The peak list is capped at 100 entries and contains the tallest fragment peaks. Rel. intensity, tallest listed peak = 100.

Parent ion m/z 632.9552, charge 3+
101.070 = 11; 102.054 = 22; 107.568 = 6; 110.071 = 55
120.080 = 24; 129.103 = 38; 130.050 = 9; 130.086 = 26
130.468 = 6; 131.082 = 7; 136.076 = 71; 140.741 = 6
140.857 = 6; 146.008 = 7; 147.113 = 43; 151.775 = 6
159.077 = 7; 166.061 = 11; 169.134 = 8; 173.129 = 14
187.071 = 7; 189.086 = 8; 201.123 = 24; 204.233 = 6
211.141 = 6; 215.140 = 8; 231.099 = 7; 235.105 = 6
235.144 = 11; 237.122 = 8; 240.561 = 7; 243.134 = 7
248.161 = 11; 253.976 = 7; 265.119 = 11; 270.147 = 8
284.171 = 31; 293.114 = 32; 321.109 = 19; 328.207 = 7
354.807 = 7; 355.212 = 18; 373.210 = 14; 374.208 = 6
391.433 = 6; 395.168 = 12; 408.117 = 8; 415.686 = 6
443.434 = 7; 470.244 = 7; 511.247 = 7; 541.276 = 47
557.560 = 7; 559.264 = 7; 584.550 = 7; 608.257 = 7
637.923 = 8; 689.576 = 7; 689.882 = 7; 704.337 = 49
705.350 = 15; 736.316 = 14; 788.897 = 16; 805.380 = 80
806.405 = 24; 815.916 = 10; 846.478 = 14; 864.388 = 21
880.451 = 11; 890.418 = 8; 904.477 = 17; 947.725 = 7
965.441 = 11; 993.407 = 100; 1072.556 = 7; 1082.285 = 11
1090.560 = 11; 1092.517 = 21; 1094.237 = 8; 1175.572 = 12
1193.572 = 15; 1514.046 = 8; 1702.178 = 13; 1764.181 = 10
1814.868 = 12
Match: (+42.01)-DYMRQAGEVTYADAHK
Reliability: 99%
Other possibilities: none found
Theoretical neutral mass: 1895.8472 Da | Precursor error: -1.8 ppm | Cleavages seen: 11 of 15 | From protein: Serine/arginine-rich splicing factor 4 (SRSF4, Q08170) | Organism: Homo sapiens | Residues whose order the peaks leave open: D1-Y2, M3-R4, A6-E8
Peak annotations:
- y1, 147.113
- y2, 284.171
- y3, 355.212
- y4, 470.244
- y5, 541.276
- y6, 704.337
- y7, 805.380
- b2, 321.109
- b4, 608.257
- b5, 736.316
- b8, 993.407
- y1-H2O, 129.103
- y1-NH3, 130.086
- b6-H2O++, 395.168
- a1, 130.050
- a2, 293.114
- internal GE-CO, 159.077
- internal VT-CO, 173.129
- internal GE, 187.071
- internal VT, 201.123
- internal TY-CO, 237.122
- internal TY, 265.119
- immonium Q, 101.070
- immonium E, 102.054
- immonium H, 110.071
- immonium Y, 136.076

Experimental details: Organism of origin: Homo sapiens. The protease used was trypsin. These are HCD spectra.